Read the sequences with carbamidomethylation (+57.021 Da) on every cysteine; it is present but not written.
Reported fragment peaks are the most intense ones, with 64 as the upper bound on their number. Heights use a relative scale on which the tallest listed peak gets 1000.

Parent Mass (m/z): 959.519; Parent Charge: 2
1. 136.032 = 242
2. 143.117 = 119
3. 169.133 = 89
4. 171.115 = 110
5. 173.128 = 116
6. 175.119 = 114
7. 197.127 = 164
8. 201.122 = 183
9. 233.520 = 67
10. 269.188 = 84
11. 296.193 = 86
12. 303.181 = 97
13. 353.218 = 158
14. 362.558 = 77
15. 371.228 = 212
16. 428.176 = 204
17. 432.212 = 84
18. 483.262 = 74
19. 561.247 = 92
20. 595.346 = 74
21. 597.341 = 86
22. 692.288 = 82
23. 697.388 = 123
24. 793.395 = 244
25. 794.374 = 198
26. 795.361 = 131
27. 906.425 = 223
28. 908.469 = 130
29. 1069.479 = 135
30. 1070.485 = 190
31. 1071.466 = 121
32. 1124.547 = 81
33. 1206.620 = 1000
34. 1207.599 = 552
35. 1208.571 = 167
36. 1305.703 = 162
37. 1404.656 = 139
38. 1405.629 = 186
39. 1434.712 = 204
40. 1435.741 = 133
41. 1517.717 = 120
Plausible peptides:
- SLIGIEVPNSDIATVSFR (very likely, 90%)
Formula: C85H140N22O28; Calculated mass: 1917.0207 Da; Bonds covered: 7 of 17; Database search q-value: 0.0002; Precursor neutral mass: 1917.023 Da; Order taken from the database: S1-L2, I3-G4, P8-S10, D11-F17
Identified fragments: 175.119 is y1, 908.469 is y8, 1206.620 is y11, 1305.703 is y12, 1434.712 is y13, 201.122 is b2, 371.228 is b4, 296.193 is b3-H2O, 353.218 is b4-H2O, 595.346 is b6-H2O, 173.128 is a2

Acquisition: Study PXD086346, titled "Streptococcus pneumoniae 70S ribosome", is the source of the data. The sample originates from Streptococcus pneumoniae TIGR4. Recorded for this sample: strain: TIGR4; material: purified 70S ribosome; extract: in-gel trypsin digest, three gel slices. Peptides were generated by digestion with trypsin. Recorded on Q Exactive HF.